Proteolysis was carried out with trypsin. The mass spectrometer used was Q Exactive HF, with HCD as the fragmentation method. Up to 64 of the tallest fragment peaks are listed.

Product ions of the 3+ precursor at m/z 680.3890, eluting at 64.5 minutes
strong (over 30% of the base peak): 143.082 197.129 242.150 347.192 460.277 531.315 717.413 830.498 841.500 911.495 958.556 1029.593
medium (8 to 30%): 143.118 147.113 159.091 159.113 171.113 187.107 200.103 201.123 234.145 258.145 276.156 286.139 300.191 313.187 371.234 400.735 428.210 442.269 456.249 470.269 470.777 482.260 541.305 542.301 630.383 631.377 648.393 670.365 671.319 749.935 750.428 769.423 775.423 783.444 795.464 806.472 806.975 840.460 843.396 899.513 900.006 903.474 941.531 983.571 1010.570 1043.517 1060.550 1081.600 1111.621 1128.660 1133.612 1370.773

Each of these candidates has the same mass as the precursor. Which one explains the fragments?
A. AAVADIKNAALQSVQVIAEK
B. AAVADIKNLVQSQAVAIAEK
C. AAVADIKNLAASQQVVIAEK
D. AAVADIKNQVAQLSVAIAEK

Answer: D
Matched ions (b and y): 14 for A, 16 for B, 14 for C and 25 for D.

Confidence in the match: 99%
Matched peaks: 143.082 b2 | 143.118 int AV-CO | 147.113 y1 | 159.113 int SV-CO | 171.113 int AV | 187.107 int SV | 200.103 int AQ | 201.123 int LS | 242.150 b3 | 258.145 y2-H2O | 276.156 y2 | 286.139 int VAD | 300.191 int LSV | 313.187 b4 | 347.192 y3 | 428.210 b5 | 442.269 y4-H2O | 456.249 b9++ | 460.277 y4 | 470.269 int KNQV | 470.777 y9-H2O++ | 531.315 y5 | 541.305 b6 | 630.383 y6 | 717.413 y7 | 749.935 y14++ | 783.444 b8 | 806.472 y15++ | 806.975 y15++ isotope | 830.498 y8 | 899.513 y17++ | 900.006 y17++ isotope | 911.495 b9 | 941.531 y9-NH3 | 958.556 y9 | 1010.570 b10 | 1029.593 y10 | 1081.600 b11 | 1128.660 y11 | 1370.773 y13